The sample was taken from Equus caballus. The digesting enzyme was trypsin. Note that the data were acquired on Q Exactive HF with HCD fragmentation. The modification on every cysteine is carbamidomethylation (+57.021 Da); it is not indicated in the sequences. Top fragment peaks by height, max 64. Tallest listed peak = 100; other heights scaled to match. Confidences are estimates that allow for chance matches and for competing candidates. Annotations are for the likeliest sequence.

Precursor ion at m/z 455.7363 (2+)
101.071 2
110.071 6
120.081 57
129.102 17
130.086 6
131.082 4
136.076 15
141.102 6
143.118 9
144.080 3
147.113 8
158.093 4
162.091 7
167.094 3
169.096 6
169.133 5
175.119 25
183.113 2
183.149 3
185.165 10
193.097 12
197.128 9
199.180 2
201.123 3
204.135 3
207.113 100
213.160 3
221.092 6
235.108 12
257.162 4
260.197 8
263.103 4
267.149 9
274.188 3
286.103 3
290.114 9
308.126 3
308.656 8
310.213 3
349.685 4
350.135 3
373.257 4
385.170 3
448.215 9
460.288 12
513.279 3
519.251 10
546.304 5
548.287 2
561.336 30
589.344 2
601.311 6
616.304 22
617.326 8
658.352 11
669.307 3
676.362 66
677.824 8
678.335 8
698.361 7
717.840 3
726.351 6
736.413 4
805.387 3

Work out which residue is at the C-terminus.
R, arginine.

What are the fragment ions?
y1 +R = 175.12, y2 +V = 274.19, y3 +V = 373.26, y4 +S = 460.29, y5 +T = 561.34, y6 +D = 676.36, b2 +SF = 235.11, b3 +D = 350.14, y1-NH3 = 158.09, y2-NH3 = 257.16, y6-H2O = 658.35, a2 = 207.11, internal-FD = 263.10, imm F = 120.08

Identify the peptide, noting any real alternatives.
SFDTSVVR
Confidence: 99%

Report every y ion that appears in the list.
y1, y2, y3, y4, y5 and y6.

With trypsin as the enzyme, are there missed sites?
No.